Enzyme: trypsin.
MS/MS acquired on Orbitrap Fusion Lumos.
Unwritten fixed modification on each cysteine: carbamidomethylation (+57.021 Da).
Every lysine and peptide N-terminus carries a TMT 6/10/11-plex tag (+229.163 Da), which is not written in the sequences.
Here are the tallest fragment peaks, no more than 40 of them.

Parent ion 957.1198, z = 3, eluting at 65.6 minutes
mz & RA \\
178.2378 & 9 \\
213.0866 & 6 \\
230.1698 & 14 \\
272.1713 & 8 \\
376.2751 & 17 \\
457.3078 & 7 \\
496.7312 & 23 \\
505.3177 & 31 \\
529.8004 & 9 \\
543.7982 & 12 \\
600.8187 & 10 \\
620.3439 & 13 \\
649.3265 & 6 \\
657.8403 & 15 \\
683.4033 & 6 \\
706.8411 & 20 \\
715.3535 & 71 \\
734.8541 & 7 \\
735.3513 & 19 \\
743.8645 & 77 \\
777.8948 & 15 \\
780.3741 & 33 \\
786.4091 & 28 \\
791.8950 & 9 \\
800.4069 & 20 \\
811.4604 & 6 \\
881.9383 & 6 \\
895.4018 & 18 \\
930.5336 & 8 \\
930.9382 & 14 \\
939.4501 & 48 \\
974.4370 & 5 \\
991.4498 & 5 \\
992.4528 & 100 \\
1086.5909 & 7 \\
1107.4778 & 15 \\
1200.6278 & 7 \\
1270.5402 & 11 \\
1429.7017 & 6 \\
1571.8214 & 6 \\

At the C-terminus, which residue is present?
That is lysine (K).

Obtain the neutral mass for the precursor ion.
2868.338 Da, found by subtracting 1.00728 from the m/z and multiplying the difference by 3.

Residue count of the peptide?
The peptide is 21 residues long.

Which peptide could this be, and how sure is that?
ARPEGAFQNNDGLYDPDCDEK (prob. 99%)

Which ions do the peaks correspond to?
213.0866 = internal DP, 230.1698 = cleaved tag, 376.2751 = y(1), 457.3078 = b(2), 496.7312 = y(6)(2+), 505.3177 = y(2), 543.7982 = b(8)(2+), 600.8187 = b(9)(2+), 620.3439 = y(3), 649.3265 = b(10)-17(2+), 657.8403 = b(10)(2+), 683.4033 = b(4), 706.8411 = b(11)-17(2+), 715.3535 = b(11)(2+), 734.8541 = b(12)-18(2+), 735.3513 = b(12)-17(2+), 743.8645 = b(12)(2+), 780.3741 = y(4), 791.8950 = b(13)-17(2+), 800.4069 = b(13)(2+), 811.4604 = b(6), 881.9383 = b(14)(2+), 895.4018 = y(5), 930.9382 = b(15)-17(2+), 939.4501 = b(15)(2+), 974.4370 = y(6)-18, 992.4528 = y(6), 1086.5909 = b(8), 1107.4778 = y(7), 1200.6278 = b(9), 1270.5402 = y(8), 1429.7017 = b(11)

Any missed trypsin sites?
Zero missed sites.

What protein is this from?
Epithelial cell adhesion molecule (EPCAM, A0ABI7X5K1), residues 82 to 102.

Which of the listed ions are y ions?
y1, y2, y3, y4, y5, y6, y7 and y8.

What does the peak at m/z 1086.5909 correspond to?
The m/z 1086.5909 peak is b(8), meaning the first 8 residues (ARPEGAFQ), charge 1+.